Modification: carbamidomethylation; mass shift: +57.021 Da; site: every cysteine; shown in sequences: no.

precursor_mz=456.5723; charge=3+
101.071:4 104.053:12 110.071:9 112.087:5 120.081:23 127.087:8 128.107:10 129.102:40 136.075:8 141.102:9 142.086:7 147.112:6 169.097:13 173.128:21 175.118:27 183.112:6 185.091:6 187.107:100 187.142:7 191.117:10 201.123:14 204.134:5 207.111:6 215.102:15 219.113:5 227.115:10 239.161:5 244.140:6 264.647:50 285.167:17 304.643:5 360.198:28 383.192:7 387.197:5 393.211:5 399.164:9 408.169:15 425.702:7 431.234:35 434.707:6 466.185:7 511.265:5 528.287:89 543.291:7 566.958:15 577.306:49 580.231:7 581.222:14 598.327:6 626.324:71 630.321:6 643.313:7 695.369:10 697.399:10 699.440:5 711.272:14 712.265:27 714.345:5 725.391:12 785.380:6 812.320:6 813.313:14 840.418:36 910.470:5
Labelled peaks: y1 +R at 175.118, y3 +AN at 360.198, y4 +A at 431.234, y5 +P at 528.287, y5++ at 264.647, y6 +D at 643.313, y9 +PAV at 910.470, y11++ +SR at 577.306, b2 +DV at 215.102, b6 at 626.324, b7 +V at 725.391, b8 +D at 840.418, y5-NH3 at 511.265, a2 at 187.107, a6 at 598.327, a7 at 697.399, internal PA-CO at 141.102, internal PA at 169.097, internal SR at 244.140, internal PAVD at 383.192, imm R-NH3 at 112.087
Possible sequences:
- DVSRPAVDPAANR (0.99)
Modified residues: none | Chemical formula: C56H94N20O20 | Mass error: -0.2 ppm | Intensity explained: 58% | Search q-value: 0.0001 | From protein: Neuropeptide W (NPW, Q8N729) | Precursor neutral mass: 1366.695 Da
Likely also present: VTMNMCR (2+, m/z 456.20): b2 at 201.123, y3 at 466.185, y4 at 580.231, y5 at 711.272, y6 at 812.320

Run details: Species listed for the study: Homo sapiens and Mus musculus. The enzyme used for digestion was trypsin. Note that the instrument was Q Exactive.